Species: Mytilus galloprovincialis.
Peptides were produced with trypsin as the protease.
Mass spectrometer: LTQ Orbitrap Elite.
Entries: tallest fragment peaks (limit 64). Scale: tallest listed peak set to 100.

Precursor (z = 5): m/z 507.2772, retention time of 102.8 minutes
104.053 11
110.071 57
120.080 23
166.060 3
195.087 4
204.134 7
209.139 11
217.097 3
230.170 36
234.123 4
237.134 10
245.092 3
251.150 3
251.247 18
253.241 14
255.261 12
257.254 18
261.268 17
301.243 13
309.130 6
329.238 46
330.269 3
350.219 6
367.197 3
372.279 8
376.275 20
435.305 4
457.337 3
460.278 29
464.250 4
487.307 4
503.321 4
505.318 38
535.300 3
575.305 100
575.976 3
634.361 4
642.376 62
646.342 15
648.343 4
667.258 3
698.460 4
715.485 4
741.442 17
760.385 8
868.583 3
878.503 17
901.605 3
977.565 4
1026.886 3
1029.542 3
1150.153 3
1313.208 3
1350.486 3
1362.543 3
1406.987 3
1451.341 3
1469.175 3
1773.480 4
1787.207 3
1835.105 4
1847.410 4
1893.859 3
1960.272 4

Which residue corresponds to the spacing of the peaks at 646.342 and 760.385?
For a gap of 114.043, the match is asparagine (N), with residue mass 114.043.

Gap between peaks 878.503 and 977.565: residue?
The residue matching the gap of 99.062 is valine (V), residue mass 99.068.

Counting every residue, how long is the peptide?
It has 18 residues.

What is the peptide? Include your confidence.
[TMT6plex]-VMDANNFNGHLLVHVHEK[TMT6plex]
ID confidence: 99%
Could also be: none close

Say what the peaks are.
104.053 (imm M), 110.071 (imm H), 120.080 (imm F), 195.087 (int(GH)), 209.139 (int(VH-CO)), 230.170 (whole tag), 237.134 (int(VH)), 251.150 (int(HL)), 301.243 (a1), 309.130 (int(NGH)), 329.238 (b1), 350.219 (int(LVH)), 376.275 (y1), 460.278 (b2), 487.307 (y2-H2O), 505.318 (y2), 575.305 (b3), 642.376 (y3), 646.342 (b4), 741.442 (y4), 760.385 (b5), 878.503 (y5), 977.565 (y6)